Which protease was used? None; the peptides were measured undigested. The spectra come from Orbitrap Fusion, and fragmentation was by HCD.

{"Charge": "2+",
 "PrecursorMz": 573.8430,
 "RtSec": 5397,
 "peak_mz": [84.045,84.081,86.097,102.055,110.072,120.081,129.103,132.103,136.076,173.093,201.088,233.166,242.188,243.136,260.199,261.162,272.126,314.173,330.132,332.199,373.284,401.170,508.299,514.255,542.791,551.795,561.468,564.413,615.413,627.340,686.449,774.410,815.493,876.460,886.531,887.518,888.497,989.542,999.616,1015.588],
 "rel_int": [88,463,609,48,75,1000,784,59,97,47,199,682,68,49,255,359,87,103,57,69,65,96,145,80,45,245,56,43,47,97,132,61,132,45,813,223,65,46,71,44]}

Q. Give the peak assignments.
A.
132.103  y1
260.199  y2
373.284  y3
615.413  y5
686.449  y6
815.493  y7
886.531  y8
999.616  y9
261.162  b2
332.199  b3
774.410  b7
1015.588  b9
508.299  b9 2+
242.188  y2-H2O
233.166  a2
173.093  int. AE-CO
201.088  int. AE
243.136  int. EL
272.126  int. AEA
314.173  int. LAE
330.132  int. EAE
401.170  int. AEAE
84.045  imm. E-H2O
84.081  imm. K-NH3
86.097  imm. L/I
102.055  imm. E
120.081  imm. F

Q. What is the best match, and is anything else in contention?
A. FLAEAELLKL
Match probability: 99%
Not ruled out: none